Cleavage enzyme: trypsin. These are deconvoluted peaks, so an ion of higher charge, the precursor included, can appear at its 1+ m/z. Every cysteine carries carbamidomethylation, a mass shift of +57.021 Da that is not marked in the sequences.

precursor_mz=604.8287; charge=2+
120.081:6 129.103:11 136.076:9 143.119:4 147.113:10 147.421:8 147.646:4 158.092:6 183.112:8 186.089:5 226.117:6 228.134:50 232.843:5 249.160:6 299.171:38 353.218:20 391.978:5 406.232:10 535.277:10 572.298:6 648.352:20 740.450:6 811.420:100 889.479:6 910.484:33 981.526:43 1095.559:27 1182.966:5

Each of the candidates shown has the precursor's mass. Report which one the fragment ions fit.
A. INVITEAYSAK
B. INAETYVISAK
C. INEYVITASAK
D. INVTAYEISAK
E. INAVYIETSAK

Which one? E, INAVYIETSAK.

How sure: 99%
What each peak is: 147.113 y1, 406.232 y4, 535.277 y5, 648.352 y6, 811.420 y7, 910.484 y8, 981.526 y9, 1095.559 y10, 228.134 b2, 299.171 b3, 129.103 y1-18, 158.092 internal-NA-28, 186.089 internal-NA, 136.076 imm Y